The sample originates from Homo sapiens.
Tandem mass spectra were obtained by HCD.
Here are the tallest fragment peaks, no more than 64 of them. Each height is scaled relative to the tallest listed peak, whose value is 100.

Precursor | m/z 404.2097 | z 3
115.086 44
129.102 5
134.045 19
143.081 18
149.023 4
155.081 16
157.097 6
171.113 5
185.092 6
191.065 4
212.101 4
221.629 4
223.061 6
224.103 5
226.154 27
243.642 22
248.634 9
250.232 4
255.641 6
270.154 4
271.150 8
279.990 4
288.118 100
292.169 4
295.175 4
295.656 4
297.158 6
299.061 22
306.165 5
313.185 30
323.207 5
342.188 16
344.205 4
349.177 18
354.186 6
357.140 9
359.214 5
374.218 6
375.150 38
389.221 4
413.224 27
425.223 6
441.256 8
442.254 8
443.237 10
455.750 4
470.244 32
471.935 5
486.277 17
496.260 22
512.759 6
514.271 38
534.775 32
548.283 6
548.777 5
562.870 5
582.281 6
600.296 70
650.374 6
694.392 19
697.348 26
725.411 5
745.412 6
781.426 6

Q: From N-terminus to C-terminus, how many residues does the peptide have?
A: 12 residues.

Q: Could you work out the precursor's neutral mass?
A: 1209.607 Da, obtained as 3 × (m/z − 1.00728).

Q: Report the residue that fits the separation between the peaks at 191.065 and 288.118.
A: The gap is 97.053, which matches proline (P), residue mass 97.053.

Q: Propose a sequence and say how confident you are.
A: AANRTPPKSPGD
Chance of being right: 0.99
Lower-ranked matches: none

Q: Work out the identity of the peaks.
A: 115.086 (a2), 134.045 (y1), 143.081 (b2), 155.081 (PG internal), 157.097 (SP-CO internal), 185.092 (SP internal), 191.065 (y2), 226.154 (PK internal), 248.634 (b5-H2O++), 271.150 (NR internal), 288.118 (y3), 295.175 (PKS-H2O internal), 297.158 (b6-H2O++), 306.165 (b6++), 313.185 (PKS internal), 323.207 (PPK internal), 342.188 (ANR internal), 349.177 (y7++), 357.140 (y4-H2O), 375.150 (y4), 413.224 (b4), 443.237 (ANRT internal), 486.277 (a5), 496.260 (b5-H2O), 514.271 (b5), 534.775 (y10++), 582.281 (y6-H2O), 600.296 (y6), 697.348 (y7)

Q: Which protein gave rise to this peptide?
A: Tubulin polymerization-promoting protein (TPPP, O94811), residues 10 to 21.